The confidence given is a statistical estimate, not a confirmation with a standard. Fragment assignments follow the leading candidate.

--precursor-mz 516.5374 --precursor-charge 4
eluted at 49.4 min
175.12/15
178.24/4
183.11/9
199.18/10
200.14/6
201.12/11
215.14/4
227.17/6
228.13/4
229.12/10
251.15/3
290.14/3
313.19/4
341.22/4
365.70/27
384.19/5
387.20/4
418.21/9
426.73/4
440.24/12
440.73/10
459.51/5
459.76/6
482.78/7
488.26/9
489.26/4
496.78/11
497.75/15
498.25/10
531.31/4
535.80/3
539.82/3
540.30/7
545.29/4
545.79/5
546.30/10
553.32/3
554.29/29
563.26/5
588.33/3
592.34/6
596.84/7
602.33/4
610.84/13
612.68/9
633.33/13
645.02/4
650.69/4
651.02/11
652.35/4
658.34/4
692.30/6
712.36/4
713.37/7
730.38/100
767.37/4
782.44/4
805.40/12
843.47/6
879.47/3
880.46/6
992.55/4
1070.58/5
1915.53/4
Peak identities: y1 = 175.12, y2 = 290.14, y3 = 418.21, y4 = 546.30, y5 = 633.33, y6 = 730.38, y6++ = 365.70, y7 = 843.47, y9++ = 535.80, y10++ = 592.34, y16++++ = 459.51, y17+++ = 650.69, b2 = 229.12, b8 = 880.46, b8++ = 440.73, b10++ = 554.29, b11++ = 610.84, y6-NH3 = 713.37, b9-H2O++ = 488.26, b10-H2O++ = 545.29, b11-NH3++ = 602.33, a2 = 201.12, int. LI-CO = 199.18, int. IN-CO = 200.14, int. LI = 227.17, int. IN = 228.13, int. LH = 251.15, int. PSK = 313.19, int. INL = 341.22, y16++++ isotope = 459.76, b10-H2O++ isotope = 545.79
Suggested sequence: LDSGKELHINLIPSKQDR, probability 98%
PTMs: none; Monoisotopic mass: 2062.1171 Da; Share of listed intensity explained: 64%; Bonds covered: 12 of 17; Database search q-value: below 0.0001; Taxon: Mus musculus; Precursor neutral mass: 2062.120 Da

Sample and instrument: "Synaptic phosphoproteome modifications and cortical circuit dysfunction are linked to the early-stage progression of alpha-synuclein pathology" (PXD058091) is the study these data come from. Species sampled: Mus musculus. Recorded for this sample: strain: C57; material: sensorimotor cortex homogenate; treatment: alpha-synuclein preformed fibrils; time: 3 months post-injection; extract: phosphopeptide enrichment (PolyMAC). The proteins underwent trypsin digestion. Fragmentation: HCD; instrument: Orbitrap Fusion Lumos.